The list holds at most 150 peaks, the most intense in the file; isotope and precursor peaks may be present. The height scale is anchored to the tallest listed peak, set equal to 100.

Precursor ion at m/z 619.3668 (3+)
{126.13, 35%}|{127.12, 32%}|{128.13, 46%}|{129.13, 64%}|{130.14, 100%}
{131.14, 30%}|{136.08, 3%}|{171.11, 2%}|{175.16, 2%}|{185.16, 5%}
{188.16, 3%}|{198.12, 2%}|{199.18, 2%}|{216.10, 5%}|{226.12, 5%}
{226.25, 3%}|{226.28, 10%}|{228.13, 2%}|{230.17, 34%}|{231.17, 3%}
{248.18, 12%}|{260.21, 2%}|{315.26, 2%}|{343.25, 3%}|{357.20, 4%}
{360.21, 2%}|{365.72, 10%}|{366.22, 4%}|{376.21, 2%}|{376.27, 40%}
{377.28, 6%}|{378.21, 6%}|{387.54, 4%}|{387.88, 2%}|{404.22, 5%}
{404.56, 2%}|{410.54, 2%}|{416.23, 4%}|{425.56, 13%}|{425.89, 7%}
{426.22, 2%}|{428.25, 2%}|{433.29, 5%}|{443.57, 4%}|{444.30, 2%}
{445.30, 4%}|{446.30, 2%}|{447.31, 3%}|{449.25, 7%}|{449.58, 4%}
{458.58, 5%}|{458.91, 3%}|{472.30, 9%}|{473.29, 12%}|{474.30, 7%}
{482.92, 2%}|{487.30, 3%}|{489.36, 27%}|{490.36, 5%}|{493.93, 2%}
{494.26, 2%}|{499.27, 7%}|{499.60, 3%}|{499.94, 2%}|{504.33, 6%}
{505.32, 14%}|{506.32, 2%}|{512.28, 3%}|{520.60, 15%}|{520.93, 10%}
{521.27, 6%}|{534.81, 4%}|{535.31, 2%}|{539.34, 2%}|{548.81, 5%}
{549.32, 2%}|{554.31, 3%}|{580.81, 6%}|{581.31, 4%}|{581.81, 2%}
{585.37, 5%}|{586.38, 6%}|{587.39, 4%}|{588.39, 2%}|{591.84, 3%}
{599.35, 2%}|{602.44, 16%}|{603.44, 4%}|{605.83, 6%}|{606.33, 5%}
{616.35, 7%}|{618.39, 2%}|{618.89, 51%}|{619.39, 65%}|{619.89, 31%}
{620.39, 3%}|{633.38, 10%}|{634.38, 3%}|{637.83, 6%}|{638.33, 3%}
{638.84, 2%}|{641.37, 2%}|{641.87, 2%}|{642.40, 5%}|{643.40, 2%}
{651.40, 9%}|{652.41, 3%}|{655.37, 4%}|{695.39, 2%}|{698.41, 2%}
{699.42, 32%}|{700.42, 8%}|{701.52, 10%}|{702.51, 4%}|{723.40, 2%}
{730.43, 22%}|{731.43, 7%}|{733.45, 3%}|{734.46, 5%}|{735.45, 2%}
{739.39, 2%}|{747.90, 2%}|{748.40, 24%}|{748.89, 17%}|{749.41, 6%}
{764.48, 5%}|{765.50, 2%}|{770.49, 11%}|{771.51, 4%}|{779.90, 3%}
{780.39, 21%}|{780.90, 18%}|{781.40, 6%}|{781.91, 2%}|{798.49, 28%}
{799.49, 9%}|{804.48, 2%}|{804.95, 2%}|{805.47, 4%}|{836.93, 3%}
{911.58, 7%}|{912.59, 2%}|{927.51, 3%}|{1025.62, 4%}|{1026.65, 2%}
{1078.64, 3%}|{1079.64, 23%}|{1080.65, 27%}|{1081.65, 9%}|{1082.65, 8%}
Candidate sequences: {"(tmt)-LELGGVINTPQEK(tmt)": "99%"}
Calculated mass: 1855.0821 Da
Error: -1.9 ppm
Cleavages seen: 11 of 12
Protein: BBSome complex member BBS7 (BBS7, Q8IWZ6)
Residues: 69-81
Taxon: Homo sapiens
Measured neutral mass: 1855.079 Da
Order not shown by the fragments: L3-G4
Assignments:
y1+	376.27
y2+	505.32
y3+	633.38
y4+	730.43
y4++	365.72
b1+	343.25
b2+	472.30
b4+	642.40
b5+	699.42
b6+	798.49
b7+	911.58
b8+	1025.62
y2-H2O+	487.30
y3-NH3+	616.35
y4-NH3++	357.20
y6-H2O+	927.51
a1+	315.26
a2+	444.30
a6+	770.49
internal LGG	228.13
intact tag	230.17
reporter	126.13
reporter	127.12
reporter	128.13
reporter	129.13
reporter	130.14
reporter	131.14
intact tag isotope	231.17
y4++ isotope	366.22
y1+ isotope	377.28
y2+ isotope	506.32
y3+ isotope	634.38
b4+ isotope	643.40
b5+ isotope	700.42
y4+ isotope	731.43
b6+ isotope	799.49
b7+ isotope	912.59

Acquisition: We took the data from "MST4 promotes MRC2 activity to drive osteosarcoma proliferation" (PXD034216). The sample material stems from Homo sapiens. Conditions of this sample: strain: SaOS-2; material: osteosarcoma cells; tmt mix: MST4 overexpression and empty vector control, three replicates each. Digestion enzyme: trypsin. Fragment spectra were generated by HCD and measured on Orbitrap Fusion.